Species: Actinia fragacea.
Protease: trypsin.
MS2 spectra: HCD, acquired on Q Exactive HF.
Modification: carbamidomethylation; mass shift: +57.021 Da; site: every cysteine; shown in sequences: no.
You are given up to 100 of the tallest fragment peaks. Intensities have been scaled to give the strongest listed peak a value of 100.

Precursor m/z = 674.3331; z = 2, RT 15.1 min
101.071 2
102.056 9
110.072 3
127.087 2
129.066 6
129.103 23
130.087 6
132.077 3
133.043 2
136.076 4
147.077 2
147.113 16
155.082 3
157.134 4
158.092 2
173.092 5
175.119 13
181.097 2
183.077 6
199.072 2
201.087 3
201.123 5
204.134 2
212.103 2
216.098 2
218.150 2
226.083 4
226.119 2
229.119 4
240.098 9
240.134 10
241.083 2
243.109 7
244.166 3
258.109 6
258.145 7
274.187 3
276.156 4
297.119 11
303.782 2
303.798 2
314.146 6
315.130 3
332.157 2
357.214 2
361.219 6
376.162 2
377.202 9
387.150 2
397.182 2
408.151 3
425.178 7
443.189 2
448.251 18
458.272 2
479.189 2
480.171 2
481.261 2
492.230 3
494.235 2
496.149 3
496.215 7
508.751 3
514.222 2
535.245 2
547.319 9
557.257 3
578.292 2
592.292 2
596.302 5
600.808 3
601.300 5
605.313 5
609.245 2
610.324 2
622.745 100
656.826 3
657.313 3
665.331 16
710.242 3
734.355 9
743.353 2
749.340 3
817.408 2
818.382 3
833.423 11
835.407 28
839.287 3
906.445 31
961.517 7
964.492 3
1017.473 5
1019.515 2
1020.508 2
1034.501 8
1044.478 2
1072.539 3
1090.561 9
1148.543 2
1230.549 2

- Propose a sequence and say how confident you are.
  * EQEKVELDTEK - 99%

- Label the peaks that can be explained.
  147.11	y1
276.16	y2
377.20	y3
492.23	y4
605.31	y5
734.36	y6
833.42	y7
961.52	y8
481.26	y8^2+
1090.56	y9
258.11	b2
387.15	b3
743.35	b6
129.10	y1-H2O
130.09	y1-NH3
258.15	y2-H2O
600.81	y10-H2O^2+
601.30	y10-NH3^2+
240.10	b2-H2O
241.08	b2-NH3
596.30	b5-H2O
102.06	a1
665.33	precursor-H2O^2+
357.21	internal EKV
101.07	imm(Q)